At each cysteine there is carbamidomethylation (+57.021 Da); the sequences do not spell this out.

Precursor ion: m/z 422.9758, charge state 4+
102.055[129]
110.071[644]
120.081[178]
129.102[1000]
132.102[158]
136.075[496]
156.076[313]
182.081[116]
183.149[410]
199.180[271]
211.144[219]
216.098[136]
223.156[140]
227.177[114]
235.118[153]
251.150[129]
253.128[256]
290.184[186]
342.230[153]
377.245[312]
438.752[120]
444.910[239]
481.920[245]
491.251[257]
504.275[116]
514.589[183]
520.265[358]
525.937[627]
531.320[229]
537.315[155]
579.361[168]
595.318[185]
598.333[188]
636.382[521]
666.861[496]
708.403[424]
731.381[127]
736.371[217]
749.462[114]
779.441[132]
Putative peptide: INEHRYPAEIRKY
Confidence in the match: high
Competing matches: none in contention
Modifications: none; Elemental formula: C76H117N23O21; Theoretical neutral mass: 1687.8794 Da; Mass error: -3.2 ppm; Share of listed intensity explained: 41%; Cleavages seen: 9 of 12; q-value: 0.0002; From protein: 5'-nucleotidase domain-containing protein 3 (NT5DC3, Q86UY8); Precursor neutral mass: 1687.874 Da; Order taken from the database: R5-Y6, I10-K12
Assignments:
102.055[129] [immonium E]
110.071[644] [immonium H]
120.081[178] [none]
129.102[1000] [none]
132.102[158] [none]
136.075[496] [immonium Y]
156.076[313] [none]
182.081[116] [y1]
183.149[410] [none]
199.180[271] [none]
211.144[219] [none]
216.098[136] [none]
223.156[140] [none]
227.177[114] [none]
235.118[153] [none]
251.150[129] [none]
253.128[256] [none]
290.184[186] [y4 2+]
342.230[153] [none]
377.245[312] [none]
438.752[120] [y7 2+]
444.910[239] [y10 3+]
481.920[245] [none]
491.251[257] [b8 2+]
504.275[116] [none]
514.589[183] [none]
520.265[358] [none]
525.937[627] [y12 3+]
531.320[229] [none]
537.315[155] [none]
579.361[168] [y4]
595.318[185] [none]
598.333[188] [y9 2+]
636.382[521] [none]
666.861[496] [y10 2+]
708.403[424] [y5]
731.381[127] [y11 2+]
736.371[217] [none]
749.462[114] [none]
779.441[132] [y6]

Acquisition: The sample comes from Homo sapiens. Recorded for this sample: material: prefrontal cortex, sarkosyl-insoluble filament extract; clinical group: FTLD-TDP type C; extract: sarkosyl-insoluble, chymotrypsin digest; fraction: 4. Proteolytic enzyme: chymotrypsin. Acquisition details: instrument Q Exactive Plus, fragmentation HCD.